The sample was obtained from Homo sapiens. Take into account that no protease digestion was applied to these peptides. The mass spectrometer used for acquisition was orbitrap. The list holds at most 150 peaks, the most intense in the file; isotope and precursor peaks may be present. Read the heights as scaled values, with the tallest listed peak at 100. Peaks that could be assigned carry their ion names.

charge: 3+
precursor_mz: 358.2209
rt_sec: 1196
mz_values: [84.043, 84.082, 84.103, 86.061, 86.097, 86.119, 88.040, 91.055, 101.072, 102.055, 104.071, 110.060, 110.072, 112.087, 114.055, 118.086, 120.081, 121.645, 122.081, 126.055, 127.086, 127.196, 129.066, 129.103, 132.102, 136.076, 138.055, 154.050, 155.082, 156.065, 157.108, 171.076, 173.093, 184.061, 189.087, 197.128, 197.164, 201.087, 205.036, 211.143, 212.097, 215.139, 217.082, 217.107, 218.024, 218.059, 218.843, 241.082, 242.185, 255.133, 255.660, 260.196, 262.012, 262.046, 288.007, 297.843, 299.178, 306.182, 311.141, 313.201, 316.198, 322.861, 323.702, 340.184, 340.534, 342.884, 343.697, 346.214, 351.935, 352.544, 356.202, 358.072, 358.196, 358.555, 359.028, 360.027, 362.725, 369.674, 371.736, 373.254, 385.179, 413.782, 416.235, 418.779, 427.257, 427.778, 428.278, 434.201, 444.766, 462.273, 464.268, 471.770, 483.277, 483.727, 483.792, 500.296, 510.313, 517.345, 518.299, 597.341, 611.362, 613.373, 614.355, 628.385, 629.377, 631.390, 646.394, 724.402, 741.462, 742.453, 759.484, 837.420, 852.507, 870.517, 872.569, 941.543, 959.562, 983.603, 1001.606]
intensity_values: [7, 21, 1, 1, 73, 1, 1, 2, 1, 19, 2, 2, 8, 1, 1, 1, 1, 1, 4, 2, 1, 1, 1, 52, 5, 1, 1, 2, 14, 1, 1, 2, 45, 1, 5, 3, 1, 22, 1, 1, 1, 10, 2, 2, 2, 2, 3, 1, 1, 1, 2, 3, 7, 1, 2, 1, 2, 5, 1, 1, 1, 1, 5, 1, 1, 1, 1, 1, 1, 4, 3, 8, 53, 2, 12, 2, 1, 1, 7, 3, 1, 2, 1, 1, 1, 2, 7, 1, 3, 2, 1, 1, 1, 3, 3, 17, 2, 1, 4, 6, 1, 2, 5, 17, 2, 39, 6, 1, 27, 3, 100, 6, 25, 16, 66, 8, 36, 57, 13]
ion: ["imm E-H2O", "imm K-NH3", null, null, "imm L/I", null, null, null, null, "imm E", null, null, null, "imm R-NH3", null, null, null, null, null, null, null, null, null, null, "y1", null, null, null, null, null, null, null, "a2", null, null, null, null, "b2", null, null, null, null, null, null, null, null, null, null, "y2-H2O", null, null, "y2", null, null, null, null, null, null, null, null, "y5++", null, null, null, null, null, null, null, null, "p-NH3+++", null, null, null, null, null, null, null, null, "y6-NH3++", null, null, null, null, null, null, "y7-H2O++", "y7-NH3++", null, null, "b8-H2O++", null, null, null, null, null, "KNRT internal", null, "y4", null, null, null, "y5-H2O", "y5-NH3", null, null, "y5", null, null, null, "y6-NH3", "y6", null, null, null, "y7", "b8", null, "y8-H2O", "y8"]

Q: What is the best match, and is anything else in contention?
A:
  AEIKNRTKI - 99%

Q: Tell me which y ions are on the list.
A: y1, y2, y4, y5, y6, y7 and y8.